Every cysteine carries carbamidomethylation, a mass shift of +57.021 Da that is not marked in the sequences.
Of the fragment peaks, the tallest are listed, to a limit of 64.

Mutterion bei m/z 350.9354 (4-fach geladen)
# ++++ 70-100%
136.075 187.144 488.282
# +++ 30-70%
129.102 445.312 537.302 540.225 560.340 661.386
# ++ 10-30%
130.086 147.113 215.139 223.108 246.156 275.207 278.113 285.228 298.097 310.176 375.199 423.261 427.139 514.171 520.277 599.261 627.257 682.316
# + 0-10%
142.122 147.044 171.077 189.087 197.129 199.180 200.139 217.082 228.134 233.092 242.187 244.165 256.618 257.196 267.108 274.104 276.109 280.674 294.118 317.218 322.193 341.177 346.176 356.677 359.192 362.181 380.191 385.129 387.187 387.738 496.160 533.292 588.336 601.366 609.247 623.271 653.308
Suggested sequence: SCHELITDGLKK
Reliability: 99%
PTMs: only the fixed ones
Chemical formula: C59H101N17O20S
Calculated monoisotopic mass: 1399.7129 Da
Mass error: -0.3 ppm
Bond coverage: 8 of 11
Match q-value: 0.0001
Protein: Large ribosomal subunit protein P2 (MAL3P3.19, O00806)
Position in protein: 52-63
Species: Plasmodium falciparum
Order taken from the database: S1-H3, G9-L10
Marked peaks: 129.102 is y1-18, 130.086 is y1-17, 147.113 is y1, 257.196 is y2-18, 274.104 is internal TDG, 275.207 is y2, 280.674 is y5(2+), 322.193 is y6-18(2+), 362.181 is internal HEL-18, 380.191 is internal HEL, 385.129 is b3, 387.187 is internal ITDG, 387.738 is y7(2+), 427.139 is internal CHE, 445.312 is y4, 496.160 is b4-18, 514.171 is b4, 540.225 is internal CHEL, 560.340 is y5, 599.261 is a5, 609.247 is b5-18, 627.257 is b5, 661.386 is y6

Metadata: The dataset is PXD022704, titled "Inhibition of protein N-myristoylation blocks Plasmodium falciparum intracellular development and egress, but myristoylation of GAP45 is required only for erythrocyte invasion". Sample source (organism): Plasmodium falciparum 3D7. Sample details: strain: 3D7; material: schizont-stage parasites (saponin-lysed infected erythrocytes); treatment: vehicle (DMSO); time: 11 hours labelling, 34 to 45 hours post-invasion; medium: RPMI 1640 with Albumax II; extract: YnMyr-labelled proteins, neutravidin enriched. Digestion of the proteins employed trypsin. Data were collected on Q Exactive.